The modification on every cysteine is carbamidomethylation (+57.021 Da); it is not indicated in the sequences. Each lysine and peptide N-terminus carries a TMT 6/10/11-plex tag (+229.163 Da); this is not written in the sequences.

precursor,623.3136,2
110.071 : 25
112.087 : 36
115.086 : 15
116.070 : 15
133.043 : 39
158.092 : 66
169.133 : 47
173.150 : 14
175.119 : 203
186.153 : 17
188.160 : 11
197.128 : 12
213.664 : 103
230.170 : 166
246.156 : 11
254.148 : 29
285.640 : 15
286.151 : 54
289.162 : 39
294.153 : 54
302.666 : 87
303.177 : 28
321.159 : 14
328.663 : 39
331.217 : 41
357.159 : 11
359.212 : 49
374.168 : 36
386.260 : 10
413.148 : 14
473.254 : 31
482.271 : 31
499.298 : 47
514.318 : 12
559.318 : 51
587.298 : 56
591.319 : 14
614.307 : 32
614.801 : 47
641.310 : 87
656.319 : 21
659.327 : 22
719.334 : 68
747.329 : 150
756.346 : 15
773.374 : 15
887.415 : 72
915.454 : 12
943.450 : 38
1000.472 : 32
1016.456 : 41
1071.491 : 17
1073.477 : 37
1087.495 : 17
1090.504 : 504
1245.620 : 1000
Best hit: ENNCPVGAR
ID confidence: firm, 99%
Competing matches: nothing close
Calculated mass: 1244.6135 Da; Precursor error: -0.7 ppm; Matched intensity: 64%; Protein's organism: Homo sapiens; Neutral mass: 1244.613 Da; Residues whose order the peaks leave open: P5-V6
Peak labels:
immonium R-NH3	112.087
immonium C(cam)	133.043
y(1)-NH3	158.092
y(1)	175.119
whole tag	230.170
y(2)	246.156
int(PVG)	254.148
y(3)-NH3	286.151
y(3)	303.177
a(1)	331.217
int(CPV)	357.159
b(1)	359.212
b(2)	473.254
y(5)-NH3	482.271
y(5)	499.298
b(3)	587.298
prec-H2O^2	614.307
prec-NH3^2	614.801
y(6)	659.327
a(4)	719.334
b(4)	747.329
y(7)-NH3	756.346
y(7)	773.374
y(8)	887.415
a(6)	915.454
b(6)	943.450
b(7)	1000.472
prec	1245.620

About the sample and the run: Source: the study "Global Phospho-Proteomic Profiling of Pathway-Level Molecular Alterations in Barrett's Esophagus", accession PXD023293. Sample source (organism): Homo sapiens. Experimental condition: material: esophageal biopsy; multiplexed: Barrett's esophagus, paired adjacent normal and non-Barrett's control biopsies. Enzyme used for proteolysis: trypsin. Spectra from Q Exactive HF-X. Where isotope peaks gave a fragment's charge, it was converted to its singly charged m/z.